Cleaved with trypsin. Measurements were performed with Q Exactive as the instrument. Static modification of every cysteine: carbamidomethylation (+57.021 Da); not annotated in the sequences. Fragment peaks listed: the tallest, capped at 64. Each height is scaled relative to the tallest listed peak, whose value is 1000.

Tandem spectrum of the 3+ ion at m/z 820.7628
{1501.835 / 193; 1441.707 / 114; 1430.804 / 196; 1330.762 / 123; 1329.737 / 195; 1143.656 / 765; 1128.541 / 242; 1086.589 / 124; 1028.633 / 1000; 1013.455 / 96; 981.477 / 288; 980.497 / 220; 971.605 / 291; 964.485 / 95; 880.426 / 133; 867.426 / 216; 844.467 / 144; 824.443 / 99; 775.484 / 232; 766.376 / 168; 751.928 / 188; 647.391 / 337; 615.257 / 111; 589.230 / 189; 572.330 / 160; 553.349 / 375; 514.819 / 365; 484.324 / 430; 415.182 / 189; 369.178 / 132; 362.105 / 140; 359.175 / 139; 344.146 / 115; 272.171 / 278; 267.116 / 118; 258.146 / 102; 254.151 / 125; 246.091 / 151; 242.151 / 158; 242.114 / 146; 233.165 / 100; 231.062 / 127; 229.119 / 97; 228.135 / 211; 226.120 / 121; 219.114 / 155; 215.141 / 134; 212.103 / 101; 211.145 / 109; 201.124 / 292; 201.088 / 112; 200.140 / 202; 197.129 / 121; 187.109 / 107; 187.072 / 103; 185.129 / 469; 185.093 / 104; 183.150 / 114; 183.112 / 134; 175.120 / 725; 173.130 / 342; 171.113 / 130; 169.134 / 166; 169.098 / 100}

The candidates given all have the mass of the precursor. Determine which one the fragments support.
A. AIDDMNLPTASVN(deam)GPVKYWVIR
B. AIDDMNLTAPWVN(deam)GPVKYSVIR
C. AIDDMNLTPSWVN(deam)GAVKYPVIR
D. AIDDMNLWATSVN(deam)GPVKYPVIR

Choice D (AIDDMNLWATSVN(deam)GPVKYPVIR). Matched b and y ion counts: 4 for A, 4 for B, 7 for C and 15 for D.

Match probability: 0.99
Ions assigned:
| m/z | ion |
|---|---|
| 1028.633 | y(9) |
| 1143.656 | y(10) |
| 175.120 | y(1) |
| 185.129 | b(2) |
| 484.324 | y(4) |
| 514.819 | y(9)(2+) |
| 647.391 | y(5) |
| 201.124 | int ID-28 |
| 971.605 | y(8) |
| 775.484 | y(6) |
| 228.135 | int NL |
| 200.140 | int NL-28 |
| 1430.804 | y(13) |
| 1329.737 | y(12) |
| 1501.835 | y(14) |
| 415.182 | b(4) |
| 169.134 | int PV-28 |
| 572.330 | y(10)(2+) |
| 246.091 | int MN |
| 844.467 | y(15)(2+) |
| 362.105 | int DDM |
| 359.175 | int MNL |
| 369.178 | int VN(deam)GP |
| 231.062 | int DD |
| 254.151 | int GPV |
| 197.129 | int PV |
| 344.146 | int IDD |
| 187.109 | int SV |
| 169.098 | int SV-18 |
| 229.119 | int ID |
| 1013.455 | b(9)-17 |